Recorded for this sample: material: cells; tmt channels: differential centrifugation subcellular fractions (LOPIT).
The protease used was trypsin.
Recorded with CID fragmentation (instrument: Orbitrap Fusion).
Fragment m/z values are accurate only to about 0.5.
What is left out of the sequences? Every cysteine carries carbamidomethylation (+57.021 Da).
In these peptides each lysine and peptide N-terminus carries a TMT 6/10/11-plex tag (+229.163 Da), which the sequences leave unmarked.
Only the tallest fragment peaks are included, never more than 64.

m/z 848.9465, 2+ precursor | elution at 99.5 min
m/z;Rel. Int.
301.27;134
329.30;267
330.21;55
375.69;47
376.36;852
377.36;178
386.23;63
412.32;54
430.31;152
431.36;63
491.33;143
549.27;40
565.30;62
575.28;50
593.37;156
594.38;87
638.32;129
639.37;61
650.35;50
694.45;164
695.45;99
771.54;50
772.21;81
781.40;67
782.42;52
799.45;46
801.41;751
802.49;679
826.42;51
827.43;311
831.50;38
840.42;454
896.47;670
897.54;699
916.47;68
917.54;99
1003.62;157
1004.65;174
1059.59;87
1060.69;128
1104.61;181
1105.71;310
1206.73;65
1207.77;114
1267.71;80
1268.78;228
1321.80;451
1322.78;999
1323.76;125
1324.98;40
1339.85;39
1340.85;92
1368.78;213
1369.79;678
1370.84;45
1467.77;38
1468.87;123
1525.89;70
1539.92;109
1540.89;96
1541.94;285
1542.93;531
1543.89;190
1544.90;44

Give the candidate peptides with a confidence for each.
VTYTSDYFDK, very high

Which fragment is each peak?
| m/z | ion |
|---|---|
| 376.36 | y1 |
| 491.33 | y2 |
| 638.32 | y3 |
| 801.41 | y4 |
| 916.47 | y5 |
| 1003.62 | y6 |
| 1104.61 | y7 |
| 1267.71 | y8 |
| 1368.78 | y9 |
| 329.30 | b1 |
| 430.31 | b2 |
| 593.37 | b3 |
| 694.45 | b4 |
| 781.40 | b5 |
| 896.47 | b6 |
| 1059.59 | b7 |
| 1206.73 | b8 |
| 1321.80 | b9 |
| 412.32 | b2-H2O |
| 575.28 | b3-H2O |
| 301.27 | a1 |
| 565.30 | a3 |
| 840.42 | parent-H2O 2+ |
| 377.36 | y1 M+1 |
| 639.37 | y3 M+1 |

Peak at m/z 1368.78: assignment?
m/z 1368.78, ion y9, the last 9 residues (TYTSDYFDK), charge 1+.

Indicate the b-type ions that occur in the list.
b1, b2, b3, b4, b5, b6, b7, b8 and b9.

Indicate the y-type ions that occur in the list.
y1, y2, y3, y4, y5, y6, y7, y8 and y9.

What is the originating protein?
glutamine--tRNA ligase (PAPYR_2615, A0ABQ8URK0), residues 309 to 318.